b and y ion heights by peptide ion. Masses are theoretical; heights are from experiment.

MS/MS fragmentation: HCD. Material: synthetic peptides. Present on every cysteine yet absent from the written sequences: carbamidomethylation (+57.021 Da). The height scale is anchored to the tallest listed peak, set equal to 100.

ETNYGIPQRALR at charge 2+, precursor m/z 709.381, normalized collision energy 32
175.119	88	y1
231.098	12	b2
288.203	7	y2
345.140	22	b3
359.240	17	y3
370.730	22	y6 2+
427.272	7	y7 2+
455.783	12	y8 2+
508.204	6	b4
515.341	4	y4
537.314	19	y9 2+
565.225	20	b5
594.336	20	y10 2+
644.860	100	y11 2+
740.453	46	y6
853.537	4	y7
910.558	16	y8
1059.522	8	b9
1073.621	7	y9
1130.559	9	b10
1187.664	3	y10
1243.643	34	b11

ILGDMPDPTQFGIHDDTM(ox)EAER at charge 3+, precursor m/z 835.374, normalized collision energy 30
175.119	14	y1
227.175	23	b2
284.197	4	b3
375.199	3	y3
399.224	14	b4
560.222	5	y9 2+
718.809	5	y12 2+
752.324	5	y6
833.362	5	y14 2+
867.351	5	y7
881.889	100	y15 2+
939.402	5	y16 2+
982.378	10	y8
987.929	66	y17 2+
1053.449	14	y18 2+
1119.437	16	y9
1139.473	23	y20 2+
1289.543	14	y11
1436.611	5	y12

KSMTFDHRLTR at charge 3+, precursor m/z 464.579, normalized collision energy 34
175.119	16	y1
216.134	1	b2
273.180	1	y4 2+
276.167	1	y2
341.709	100	y5 2+
347.175	1	b3
389.251	3	y3
399.222	1	y6 2+
448.222	1	b4
472.757	2	y7 2+
523.281	8	y8 2+
545.352	1	y4
558.785	1	b9 2+
588.801	13	y9 2+
595.291	1	b5
609.308	1	b10 2+
632.317	42	y10 2+
682.411	1	y5
710.318	3	b6

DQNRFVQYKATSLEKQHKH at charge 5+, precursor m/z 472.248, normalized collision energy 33
156.077	100	y1
211.119	1	y3 2+
244.093	7	b2
257.622	3	b4 2+
275.148	1	y4 2+
284.172	6	y2
307.175	1	y7 3+
331.156	1	b5 2+
336.186	1	y8 3+
339.196	6	y5 2+
403.717	5	y6 2+
421.231	7	y3
451.230	1	b11 3+
460.259	4	y7 2+
490.600	4	y12 3+
503.775	8	y8 2+
514.237	6	b4
533.286	4	y13 3+
549.289	3	y4
554.299	7	y9 2+
566.309	2	y14 3+
589.817	12	y10 2+
615.332	1	y15 3+
653.865	5	y11 2+
661.305	4	b5
677.384	3	y5
735.397	3	y12 2+
760.374	2	b6
806.427	2	y6
888.432	1	b7
1006.543	1	y8
1051.496	1	b8
1107.591	1	y9
1178.628	1	y10

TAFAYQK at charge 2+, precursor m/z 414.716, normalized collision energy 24
147.113	20	y1
173.092	48	b2
275.171	6	y2
320.160	7	b3
328.674	9	y5 2+
364.192	3	y6 2+
391.198	3	b4
438.235	15	y3
509.272	28	y4
656.340	100	y5
727.377	14	y6

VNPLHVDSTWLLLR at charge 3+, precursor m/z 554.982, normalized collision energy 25
175.119	2	y1
201.147	1	y3 2+
214.119	20	b2
257.689	1	y4 2+
281.161	1	b5 2+
288.203	4	y2
350.729	3	y5 2+
388.208	1	b7 2+
401.287	13	y3
431.725	1	b8 2+
482.248	1	b9 2+
514.371	15	y4
575.288	2	b10 2+
620.346	13	y10 2+
631.830	1	b11 2+
660.383	1	b6
676.888	3	y11 2+
688.372	1	b12 2+
700.450	8	y5
725.414	100	y12 2+
775.410	1	b7
782.436	15	y13 2+
801.498	1	y6
862.442	1	b8
888.530	2	y7
963.489	3	b9
1003.557	4	y8
1102.625	3	y9
1149.569	1	b10
1239.684	1	y10
1262.653	1	b11